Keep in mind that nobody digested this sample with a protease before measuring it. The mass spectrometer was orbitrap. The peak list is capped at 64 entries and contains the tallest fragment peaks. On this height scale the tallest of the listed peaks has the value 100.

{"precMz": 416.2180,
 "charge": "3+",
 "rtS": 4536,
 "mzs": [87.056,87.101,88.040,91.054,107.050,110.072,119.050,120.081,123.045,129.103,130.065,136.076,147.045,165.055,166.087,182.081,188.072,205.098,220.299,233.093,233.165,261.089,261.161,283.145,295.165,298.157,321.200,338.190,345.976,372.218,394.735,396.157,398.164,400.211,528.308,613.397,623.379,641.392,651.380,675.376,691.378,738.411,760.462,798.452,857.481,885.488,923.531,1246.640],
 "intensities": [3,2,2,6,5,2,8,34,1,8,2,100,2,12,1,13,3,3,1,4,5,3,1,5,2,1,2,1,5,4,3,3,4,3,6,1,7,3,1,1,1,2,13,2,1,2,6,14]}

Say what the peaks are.
- y(1), 182.08
- b(3), 400.21
- b(4), 528.31
- b(5), 641.39
- b(5) 2+, 321.20
- b(6) 2+, 394.74
- b(5)-H2O, 623.38
- a(3), 372.22
- a(5), 613.40
- p, 1246.64
- int(LF-CO), 233.17
- int(LF), 261.16
- immonium N, 87.06
- immonium F, 120.08
- immonium Y, 136.08

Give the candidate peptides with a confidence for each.
RGWKLFYNY 99%

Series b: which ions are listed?
b3, b4, b5 and b6.

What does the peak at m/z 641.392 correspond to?
m/z 641.392 corresponds to b(5), i.e. the first 5 residues (RGWKL), charge 1+.